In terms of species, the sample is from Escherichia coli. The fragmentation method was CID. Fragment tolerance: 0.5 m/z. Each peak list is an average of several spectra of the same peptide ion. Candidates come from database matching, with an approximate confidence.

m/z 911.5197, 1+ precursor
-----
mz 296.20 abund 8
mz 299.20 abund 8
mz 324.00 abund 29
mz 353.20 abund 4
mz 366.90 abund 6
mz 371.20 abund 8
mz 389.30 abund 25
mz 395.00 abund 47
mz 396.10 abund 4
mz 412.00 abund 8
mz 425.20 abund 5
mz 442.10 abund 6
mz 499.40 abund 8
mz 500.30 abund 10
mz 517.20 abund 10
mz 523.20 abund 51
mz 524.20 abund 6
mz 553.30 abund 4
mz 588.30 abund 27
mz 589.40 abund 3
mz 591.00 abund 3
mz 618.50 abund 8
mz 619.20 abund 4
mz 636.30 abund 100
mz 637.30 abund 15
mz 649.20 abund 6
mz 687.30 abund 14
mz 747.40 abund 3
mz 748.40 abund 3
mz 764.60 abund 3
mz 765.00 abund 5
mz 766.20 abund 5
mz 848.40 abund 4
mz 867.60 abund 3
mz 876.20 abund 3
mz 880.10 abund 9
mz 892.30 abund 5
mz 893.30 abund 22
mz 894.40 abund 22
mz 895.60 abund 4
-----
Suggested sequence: Q(pyro)LVAQLEK (99%)
PTMs: cyclisation to pyroglutamate on Q1
Formula: C41H70N10O13
Intensity explained: 74%
Bond coverage: 5 of 7
Source protein: Free methionine-R-sulfoxide reductase (msrC, P76270)
Species: Escherichia coli
Assigned peaks:
  636.30 b6
  523.20 b5
  395.00 b4
  324.00 b3
  588.30 y5
  389.30 y3
  894.40 precursor-NH3
  893.30 precursor-H2O
  637.30 b6+i
  687.30 y6
  517.20 y4
  296.20 a3
  524.20 b5+i
  396.10 b4+i
  589.40 y5+i